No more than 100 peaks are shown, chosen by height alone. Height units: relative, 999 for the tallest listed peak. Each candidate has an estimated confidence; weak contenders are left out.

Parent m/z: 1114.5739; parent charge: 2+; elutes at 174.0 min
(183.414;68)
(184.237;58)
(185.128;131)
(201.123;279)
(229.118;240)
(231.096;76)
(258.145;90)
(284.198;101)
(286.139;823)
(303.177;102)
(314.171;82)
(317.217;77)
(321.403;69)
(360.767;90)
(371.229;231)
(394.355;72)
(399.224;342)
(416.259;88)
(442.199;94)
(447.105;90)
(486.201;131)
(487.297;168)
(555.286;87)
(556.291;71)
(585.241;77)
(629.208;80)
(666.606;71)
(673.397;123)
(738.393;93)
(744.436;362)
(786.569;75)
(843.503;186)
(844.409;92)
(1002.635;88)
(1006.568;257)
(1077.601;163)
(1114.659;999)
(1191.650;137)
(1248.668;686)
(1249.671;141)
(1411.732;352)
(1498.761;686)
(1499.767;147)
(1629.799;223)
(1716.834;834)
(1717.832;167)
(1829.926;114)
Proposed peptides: {"DLGLISMSYGNAYVASVALGAR": "99%"}
Modifications: none | Molecular formula: C98H158N26O31S | Theoretical neutral mass: 2227.1307 Da | Matched intensity: 73% | Cleavages seen: 17 of 21 | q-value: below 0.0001 | Protein's organism: Chlorobaculum tepidum | Precursor neutral mass: 2227.133 Da | Stretches of unproven order: D1-L2, S16-V17, G20-R22
Labelled peaks: AL internal 185.128, a2 201.123, b2 229.118, a3 258.145, LGL internal 284.198, b3 286.139, y3 303.177, a4 371.229, b4 399.224, y4 416.259, y5 487.297, y7 673.397, y8 744.436, y9 843.503, y10 1006.568, y11 1077.601, y12 1191.650, y13 1248.668, y13 isotope 1249.671, y14 1411.732, y15 1498.761, y15 isotope 1499.767, y16 1629.799, y17 1716.834, y17 isotope 1717.832, y18 1829.926

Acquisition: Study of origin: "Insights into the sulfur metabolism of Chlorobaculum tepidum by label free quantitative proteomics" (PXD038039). Source organism: Chlorobaculum tepidum TLS. Recorded for this sample: material: whole cell lysate; time: 20 hours post incubation. Proteins were proteolysed with trypsin. Frag. method: HCD.